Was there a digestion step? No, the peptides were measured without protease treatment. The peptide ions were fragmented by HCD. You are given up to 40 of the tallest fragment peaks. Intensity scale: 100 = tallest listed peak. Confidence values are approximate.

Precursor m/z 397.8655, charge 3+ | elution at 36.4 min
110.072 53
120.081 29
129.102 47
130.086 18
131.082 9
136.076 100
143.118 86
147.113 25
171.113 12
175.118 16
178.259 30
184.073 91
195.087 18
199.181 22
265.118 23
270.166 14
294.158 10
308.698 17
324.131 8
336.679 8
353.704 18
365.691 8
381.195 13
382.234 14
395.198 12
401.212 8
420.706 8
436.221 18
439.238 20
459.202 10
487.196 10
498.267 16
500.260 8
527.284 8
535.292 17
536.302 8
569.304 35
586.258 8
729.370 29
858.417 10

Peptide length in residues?
11 residues in total.

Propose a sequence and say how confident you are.
- AVYEGHVSCVK: high

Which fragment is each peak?
110.072 (imm(H)) | 129.102 (y1-H2O) | 130.086 (y1-NH3) | 136.076 (imm(Y)) | 143.118 (a2) | 147.113 (y1) | 171.113 (b2) | 195.087 (GH internal) | 294.158 (GHV internal) | 324.131 (EGH internal) | 336.679 (y6^2) | 420.706 (y8-H2O^2) | 436.221 (y4) | 487.196 (YEGH internal) | 535.292 (y5) | 729.370 (y7) | 858.417 (y8)

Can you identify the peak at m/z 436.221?
The ion observed at m/z 436.221 is y4. It represents the last 4 residues (SCVK), charge 1+.